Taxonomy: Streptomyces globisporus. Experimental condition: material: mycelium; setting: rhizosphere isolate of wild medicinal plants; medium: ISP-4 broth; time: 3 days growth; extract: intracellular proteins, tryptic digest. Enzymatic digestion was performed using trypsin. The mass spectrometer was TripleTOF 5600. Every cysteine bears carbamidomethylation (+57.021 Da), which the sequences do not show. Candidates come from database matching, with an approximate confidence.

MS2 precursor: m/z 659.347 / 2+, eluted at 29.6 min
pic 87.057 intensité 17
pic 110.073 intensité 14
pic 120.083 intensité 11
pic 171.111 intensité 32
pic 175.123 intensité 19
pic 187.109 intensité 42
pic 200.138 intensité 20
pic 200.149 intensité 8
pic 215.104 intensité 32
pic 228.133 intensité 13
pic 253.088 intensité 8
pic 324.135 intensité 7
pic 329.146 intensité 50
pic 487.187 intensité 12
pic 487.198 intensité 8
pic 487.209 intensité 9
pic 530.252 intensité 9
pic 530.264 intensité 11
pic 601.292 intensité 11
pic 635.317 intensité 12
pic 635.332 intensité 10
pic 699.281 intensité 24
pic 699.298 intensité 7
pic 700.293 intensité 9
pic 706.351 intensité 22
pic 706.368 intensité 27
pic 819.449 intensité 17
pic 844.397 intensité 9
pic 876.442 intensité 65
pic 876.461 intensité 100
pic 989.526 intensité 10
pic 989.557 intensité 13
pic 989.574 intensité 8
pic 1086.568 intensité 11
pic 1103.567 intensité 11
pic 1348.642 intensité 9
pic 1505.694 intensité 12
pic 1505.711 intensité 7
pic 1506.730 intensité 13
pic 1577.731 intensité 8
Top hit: DVNIGLANQFAR
Probability correct: 0.99
Next best: -
Formula: C57H92N18O18
Fragment annotation: y5 635.332 | y6 706.368 | y7 819.449 | y8 876.461 | y9 989.557 | b2 215.104 | b3 329.146 | y10-17 1086.568 | a2 187.109 | int(NI) 228.133 | imm N 87.057 | imm F 120.083